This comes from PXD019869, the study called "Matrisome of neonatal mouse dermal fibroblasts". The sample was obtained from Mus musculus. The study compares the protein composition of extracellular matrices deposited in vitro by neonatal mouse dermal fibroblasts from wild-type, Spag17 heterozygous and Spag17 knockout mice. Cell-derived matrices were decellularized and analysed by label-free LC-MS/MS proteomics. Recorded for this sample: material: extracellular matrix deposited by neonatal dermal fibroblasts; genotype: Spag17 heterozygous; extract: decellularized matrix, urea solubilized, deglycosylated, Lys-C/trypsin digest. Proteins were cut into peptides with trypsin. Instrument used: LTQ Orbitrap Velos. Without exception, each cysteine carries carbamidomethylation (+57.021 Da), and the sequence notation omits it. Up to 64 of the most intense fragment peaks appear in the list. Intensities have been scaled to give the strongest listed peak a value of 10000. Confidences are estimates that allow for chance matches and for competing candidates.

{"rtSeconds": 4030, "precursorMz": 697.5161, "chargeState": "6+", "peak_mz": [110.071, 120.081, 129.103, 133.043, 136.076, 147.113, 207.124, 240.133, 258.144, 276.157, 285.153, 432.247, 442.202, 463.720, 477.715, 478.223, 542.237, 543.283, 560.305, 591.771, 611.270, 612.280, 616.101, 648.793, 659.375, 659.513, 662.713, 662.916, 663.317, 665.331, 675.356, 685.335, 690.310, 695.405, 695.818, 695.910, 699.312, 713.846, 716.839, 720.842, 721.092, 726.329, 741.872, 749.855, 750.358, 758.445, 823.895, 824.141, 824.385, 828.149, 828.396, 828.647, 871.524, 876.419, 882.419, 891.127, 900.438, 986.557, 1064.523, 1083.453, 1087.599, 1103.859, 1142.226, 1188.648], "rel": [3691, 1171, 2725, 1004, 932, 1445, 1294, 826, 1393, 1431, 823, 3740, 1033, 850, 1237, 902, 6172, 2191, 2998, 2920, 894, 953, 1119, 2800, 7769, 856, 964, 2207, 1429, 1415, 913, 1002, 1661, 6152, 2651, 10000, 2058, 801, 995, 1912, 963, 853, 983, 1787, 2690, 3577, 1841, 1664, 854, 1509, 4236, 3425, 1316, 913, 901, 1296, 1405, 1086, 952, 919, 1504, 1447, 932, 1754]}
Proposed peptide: KGCQHSQGAEVNTISEHTETLHLSPHITTDLVVQGVEK
How sure: very high, 99%
Modified residues: only the fixed ones; Theoretical neutral mass: 4179.0655 Da; Intensity explained: 49%; Cleavages seen: 19 of 37; Measured neutral mass: 4179.053 Da
Peaks accounted for: 659.375: y(6) | 542.237: b(10)^2 | 432.247: y(4) | 110.071: Imm-H | 758.445: y(7) | 560.305: y(5) | 591.771: b(11)^2 | 648.793: b(12)^2 | 129.103: y(1)-H2O | 543.283: y(5)-NH3 | 699.312: b(13)^2 | 1188.648: y(11) | 690.310: b(13)-H2O^2 | 1087.599: y(10) | 1103.859: b(30)^3 | 147.113: y(1) | 276.157: y(2) | 665.331: internal-PHITTD | 258.144: y(2)-H2O | 871.524: y(8) | 477.715: b(9)^2 | 986.557: y(9) | 442.202: b(8)^2 | 133.043: Imm-C(cam) | 662.713: y(18)^3 | 1083.453: b(10) | 882.419: b(24)^3 | 611.270: b(5)